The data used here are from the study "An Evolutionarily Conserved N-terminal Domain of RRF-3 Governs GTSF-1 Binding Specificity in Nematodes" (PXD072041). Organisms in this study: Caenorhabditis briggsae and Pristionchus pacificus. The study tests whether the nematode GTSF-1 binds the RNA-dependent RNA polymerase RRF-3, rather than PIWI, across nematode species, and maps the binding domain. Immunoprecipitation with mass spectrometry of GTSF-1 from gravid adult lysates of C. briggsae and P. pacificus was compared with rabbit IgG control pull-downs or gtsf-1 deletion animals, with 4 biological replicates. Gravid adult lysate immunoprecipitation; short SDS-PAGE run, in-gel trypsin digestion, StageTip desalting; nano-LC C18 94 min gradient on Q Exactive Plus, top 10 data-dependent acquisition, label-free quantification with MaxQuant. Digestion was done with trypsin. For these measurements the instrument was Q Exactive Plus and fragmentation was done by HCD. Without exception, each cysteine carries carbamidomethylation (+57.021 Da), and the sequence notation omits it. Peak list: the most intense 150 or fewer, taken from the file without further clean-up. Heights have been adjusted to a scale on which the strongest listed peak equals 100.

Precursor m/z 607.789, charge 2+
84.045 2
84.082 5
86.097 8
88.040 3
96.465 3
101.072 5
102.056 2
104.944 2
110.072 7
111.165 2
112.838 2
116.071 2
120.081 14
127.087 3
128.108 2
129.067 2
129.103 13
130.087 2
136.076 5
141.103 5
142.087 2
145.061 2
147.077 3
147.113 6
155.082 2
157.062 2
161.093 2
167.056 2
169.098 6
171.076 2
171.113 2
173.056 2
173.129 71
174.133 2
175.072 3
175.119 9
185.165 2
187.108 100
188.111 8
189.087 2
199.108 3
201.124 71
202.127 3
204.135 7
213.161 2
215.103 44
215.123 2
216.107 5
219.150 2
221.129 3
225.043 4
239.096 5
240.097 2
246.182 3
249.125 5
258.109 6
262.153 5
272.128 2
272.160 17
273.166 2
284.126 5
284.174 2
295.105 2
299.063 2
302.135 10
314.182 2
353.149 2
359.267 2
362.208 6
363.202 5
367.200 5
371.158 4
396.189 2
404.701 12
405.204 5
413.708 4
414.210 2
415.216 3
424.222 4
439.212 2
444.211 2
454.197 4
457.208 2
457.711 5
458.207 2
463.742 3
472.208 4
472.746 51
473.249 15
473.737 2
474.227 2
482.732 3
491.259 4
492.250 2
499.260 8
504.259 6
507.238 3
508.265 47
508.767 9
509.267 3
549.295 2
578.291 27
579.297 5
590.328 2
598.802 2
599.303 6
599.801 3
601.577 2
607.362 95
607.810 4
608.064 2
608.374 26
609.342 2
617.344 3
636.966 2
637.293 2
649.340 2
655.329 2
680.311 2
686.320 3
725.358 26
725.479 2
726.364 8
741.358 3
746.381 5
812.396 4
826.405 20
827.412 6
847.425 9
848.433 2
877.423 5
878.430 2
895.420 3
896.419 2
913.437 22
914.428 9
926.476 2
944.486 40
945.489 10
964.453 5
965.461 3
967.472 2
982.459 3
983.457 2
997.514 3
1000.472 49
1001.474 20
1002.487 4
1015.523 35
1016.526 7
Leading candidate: DVSSTFSQTSR (confidence 0.99)
Share of listed intensity explained: 36% | Cleavages seen: 9 of 10 | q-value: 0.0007 | From protein: Peptidase A1 domain-containing protein (WBGene00278974, A0A2A6C480) | Observed mass: 1213.563 Da | Residues the ladder does not order: D1-V2
Ions assigned:
imm Q-NH3	84.045
a1	88.040
imm Q	101.072
imm F	120.081
y1	175.119
a2	187.108
a2 isotope	188.111
b2	215.103
b2 isotope	216.107
y2	262.153
b3-H2O	284.126
b3	302.135
y3	363.202
b4-H2O	371.158
y7-H2O 2+	404.701
y7-H2O 2+ isotope	405.204
y7 2+	413.708
y7 2+ isotope	414.210
b5-H2O	472.208
y4-H2O	473.249
y4-NH3	474.227
y4	491.259
y5	578.291
y5 isotope	579.297
b6	637.293
y6	725.358
y6 isotope	726.364
y7	826.405
y7 isotope	827.412
y8-H2O	895.420
y8-H2O isotope	896.419
y8	913.437
y9-H2O	982.459
y9-H2O isotope	983.457
y9	1000.472
y9 isotope	1001.474
Probable second peptide in the scan: TVAPTELHYGK (2+, m/z 608.32): y1 147.113, b2 201.124, y2 204.135, b3 272.160, y3 367.200, y4 504.259, b6 599.303, y5 617.344, y6 746.381, y8 944.486, y9 1015.523